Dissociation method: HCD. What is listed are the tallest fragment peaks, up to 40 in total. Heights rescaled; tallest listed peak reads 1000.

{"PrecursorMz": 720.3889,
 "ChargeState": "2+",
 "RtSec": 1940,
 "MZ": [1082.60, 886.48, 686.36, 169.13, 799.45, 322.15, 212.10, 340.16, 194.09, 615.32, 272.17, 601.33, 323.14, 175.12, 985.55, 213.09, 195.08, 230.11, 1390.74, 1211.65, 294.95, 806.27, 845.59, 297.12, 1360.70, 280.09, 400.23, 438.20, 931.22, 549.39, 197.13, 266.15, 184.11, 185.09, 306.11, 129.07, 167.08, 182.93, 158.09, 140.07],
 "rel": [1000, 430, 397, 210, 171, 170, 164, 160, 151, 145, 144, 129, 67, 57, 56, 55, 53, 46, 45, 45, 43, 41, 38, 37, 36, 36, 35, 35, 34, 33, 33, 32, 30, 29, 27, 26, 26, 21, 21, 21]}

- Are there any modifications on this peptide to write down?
  Nope.

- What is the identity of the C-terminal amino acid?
  R, arginine.

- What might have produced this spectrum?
  QTQPVSLANTQPR (confident)

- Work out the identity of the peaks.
  158.09: y1-NH3, 169.13: internal PV-CO, 175.12: y1, 197.13: internal PV, 212.10: b2-H2O, 213.09: b2-NH3, 230.11: b2, 272.17: y2, 340.16: b3-H2O, 400.23: y3, 438.20: b4-NH3, 615.32: y5, 686.36: y6, 799.45: y7, 886.48: y8, 985.55: y9, 1082.60: y10

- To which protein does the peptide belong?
  Zyxin (ZYX, Q15942), residues 241 to 253.

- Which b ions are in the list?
  b2.

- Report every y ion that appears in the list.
  y1, y2, y3, y5, y6, y7, y8, y9 and y10.